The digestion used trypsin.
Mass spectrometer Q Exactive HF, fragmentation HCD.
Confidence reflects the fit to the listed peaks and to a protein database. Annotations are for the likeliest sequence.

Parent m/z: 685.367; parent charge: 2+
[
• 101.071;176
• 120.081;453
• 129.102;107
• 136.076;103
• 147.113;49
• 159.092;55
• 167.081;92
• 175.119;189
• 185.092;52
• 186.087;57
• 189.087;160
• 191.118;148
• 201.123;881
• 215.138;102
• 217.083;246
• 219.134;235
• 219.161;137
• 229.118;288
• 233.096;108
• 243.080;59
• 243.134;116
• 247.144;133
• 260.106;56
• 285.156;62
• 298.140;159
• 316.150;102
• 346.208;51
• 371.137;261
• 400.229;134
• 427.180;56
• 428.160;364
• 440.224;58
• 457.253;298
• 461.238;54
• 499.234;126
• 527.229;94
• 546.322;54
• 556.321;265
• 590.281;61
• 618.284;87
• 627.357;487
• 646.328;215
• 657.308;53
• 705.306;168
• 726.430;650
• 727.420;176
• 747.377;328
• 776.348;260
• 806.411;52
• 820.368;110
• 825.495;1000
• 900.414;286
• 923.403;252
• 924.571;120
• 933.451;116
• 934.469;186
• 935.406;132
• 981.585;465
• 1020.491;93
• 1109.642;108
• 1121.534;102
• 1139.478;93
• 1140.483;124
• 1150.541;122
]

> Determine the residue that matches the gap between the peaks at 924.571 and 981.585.
Difference 57.014, in line with glycine (G) (residue mass 57.021).

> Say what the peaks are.
imm. Q 101.07, y_1 175.12, a_2 233.10, b_2-H2O 243.08, int. QGV 285.16, b_3-H2O 371.14, y_4 400.23, b_4-H2O 428.16, y_5-NH3 440.22, y_5 457.25, b_5-H2O 527.23, y_6 556.32, y_7 627.36, y_8 726.43, y_9 825.50, y_10 924.57, y_11 981.59, y_12 1109.64

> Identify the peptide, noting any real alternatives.
1) EMQGVVVAVGPGAR [0.99]
Another precursor seems to contribute: DLSEFADEDQAK (2+, m/z 684.30): y_1 147.11, b_2 229.12, b_3 316.15, y_3 346.21, y_4 461.24, y_5 590.28, y_6 705.31, y_7 776.35